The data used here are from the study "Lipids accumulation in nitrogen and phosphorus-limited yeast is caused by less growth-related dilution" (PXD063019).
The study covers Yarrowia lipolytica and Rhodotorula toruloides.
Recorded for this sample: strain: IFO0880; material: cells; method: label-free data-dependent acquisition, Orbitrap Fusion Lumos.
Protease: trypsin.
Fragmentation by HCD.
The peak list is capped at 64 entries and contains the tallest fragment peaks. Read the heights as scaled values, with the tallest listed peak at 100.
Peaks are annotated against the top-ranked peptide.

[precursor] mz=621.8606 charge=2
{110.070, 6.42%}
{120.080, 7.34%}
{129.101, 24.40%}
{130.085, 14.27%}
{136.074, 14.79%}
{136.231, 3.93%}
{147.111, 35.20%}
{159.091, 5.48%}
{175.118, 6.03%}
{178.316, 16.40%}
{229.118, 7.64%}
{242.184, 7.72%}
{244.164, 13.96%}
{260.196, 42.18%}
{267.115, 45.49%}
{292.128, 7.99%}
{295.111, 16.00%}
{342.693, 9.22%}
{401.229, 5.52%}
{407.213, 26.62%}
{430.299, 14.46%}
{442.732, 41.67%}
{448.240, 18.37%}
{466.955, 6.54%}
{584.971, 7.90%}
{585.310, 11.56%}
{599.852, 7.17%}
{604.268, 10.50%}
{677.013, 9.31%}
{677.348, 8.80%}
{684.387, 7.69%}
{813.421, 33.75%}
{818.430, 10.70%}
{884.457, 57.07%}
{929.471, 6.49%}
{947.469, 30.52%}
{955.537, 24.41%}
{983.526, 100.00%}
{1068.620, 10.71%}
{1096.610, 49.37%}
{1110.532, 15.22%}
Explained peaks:
ion	m/z
y1 +K	147.111
y2 +L	260.196
y4 +AV	430.299
b6	585.310
b7^2+ +V	342.693
b8 +E	813.421
b8^2+	407.213
b9 +A	884.457
b9^2+	442.732
b10 +V	983.526
b11 +L	1096.610
y1-18	129.101
y1-17	130.085
a10	955.537
a11	1068.620
VE internal	229.118
Leading candidate: RGTQAAVEAVLK (99%)
Monoisotopic mass: 1241.7092 Da
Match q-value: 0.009
Observed mass: 1241.707 Da
Residues the ladder does not order: R1-A6
Probable second peptide in the scan: MYEQEISVDK (2+, m/z 621.29): b2 295.111, y4 448.240, y7 818.430, y8 947.469, y9 1110.532